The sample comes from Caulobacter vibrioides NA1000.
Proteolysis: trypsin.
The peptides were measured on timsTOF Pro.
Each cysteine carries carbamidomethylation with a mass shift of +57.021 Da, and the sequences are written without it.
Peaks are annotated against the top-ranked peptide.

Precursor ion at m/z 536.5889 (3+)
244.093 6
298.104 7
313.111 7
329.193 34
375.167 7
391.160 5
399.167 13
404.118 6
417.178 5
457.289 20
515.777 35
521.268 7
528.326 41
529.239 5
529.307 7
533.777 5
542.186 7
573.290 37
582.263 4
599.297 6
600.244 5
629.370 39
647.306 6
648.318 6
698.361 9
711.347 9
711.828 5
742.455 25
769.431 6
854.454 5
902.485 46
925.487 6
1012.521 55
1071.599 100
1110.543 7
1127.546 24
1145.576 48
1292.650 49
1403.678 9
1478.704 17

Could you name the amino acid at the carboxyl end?
Residue: arginine (R).

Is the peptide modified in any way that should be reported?
Nope.

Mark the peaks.
329.19,y3 +PGR
457.29,y4 +K
528.33,y5 +A
629.37,y6 +T
742.46,y7 +L
902.49,y8 +C
515.78,y9²⁺ +Q
1145.58,y10 +D
573.29,y10²⁺
1292.65,y11 +F
711.35,y12²⁺ +E
1478.70,y13 +G
1403.68,y12-H2O
298.10,b3-H2O
244.09,internal DQ
375.17,internal CLT
391.16,internal FDQ

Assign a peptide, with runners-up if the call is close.
EGEFDQCLTAKPGR
Confidence: 0.99

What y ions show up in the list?
y3, y4, y5, y6, y7, y8, y9, y10, y11, y12 and y13.